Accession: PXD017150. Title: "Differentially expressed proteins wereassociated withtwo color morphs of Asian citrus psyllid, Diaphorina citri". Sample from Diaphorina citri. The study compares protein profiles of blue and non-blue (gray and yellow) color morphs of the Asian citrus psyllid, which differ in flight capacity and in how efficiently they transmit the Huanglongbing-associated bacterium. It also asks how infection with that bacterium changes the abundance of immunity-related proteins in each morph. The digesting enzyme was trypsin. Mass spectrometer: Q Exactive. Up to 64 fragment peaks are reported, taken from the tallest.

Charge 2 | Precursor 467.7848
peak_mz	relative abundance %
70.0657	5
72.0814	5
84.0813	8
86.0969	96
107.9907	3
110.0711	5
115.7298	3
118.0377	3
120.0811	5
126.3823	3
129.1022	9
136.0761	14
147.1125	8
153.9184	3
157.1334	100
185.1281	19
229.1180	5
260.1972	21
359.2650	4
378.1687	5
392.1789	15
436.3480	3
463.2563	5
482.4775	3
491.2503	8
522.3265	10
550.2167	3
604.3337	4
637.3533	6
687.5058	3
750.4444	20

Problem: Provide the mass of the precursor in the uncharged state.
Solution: 933.555 Da, found by subtracting 1.00728 from the m/z and multiplying the difference by 2.

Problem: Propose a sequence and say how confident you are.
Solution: AILDYVLK (secure)

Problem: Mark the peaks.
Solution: [(147.1125, "y1"), (260.1972, "y2"), (359.2650, "y3"), (522.3265, "y4"), (637.3533, "y5"), (750.4444, "y6"), (185.1281, "b2"), (129.1022, "y1-H2O"), (157.1334, "a2"), (229.1180, "int LD"), (392.1789, "int LDY"), (491.2503, "int LDYV"), (72.0814, "V immonium"), (84.0813, "K-NH3 immonium"), (86.0969, "L/I immonium"), (136.0761, "Y immonium")]

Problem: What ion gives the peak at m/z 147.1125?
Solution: The peak at m/z 147.1125 is y1: the last residue (K), charge 1+.

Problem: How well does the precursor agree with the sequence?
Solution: Using the theoretical m/z of 467.7840, one obtains an error of +1.6 ppm.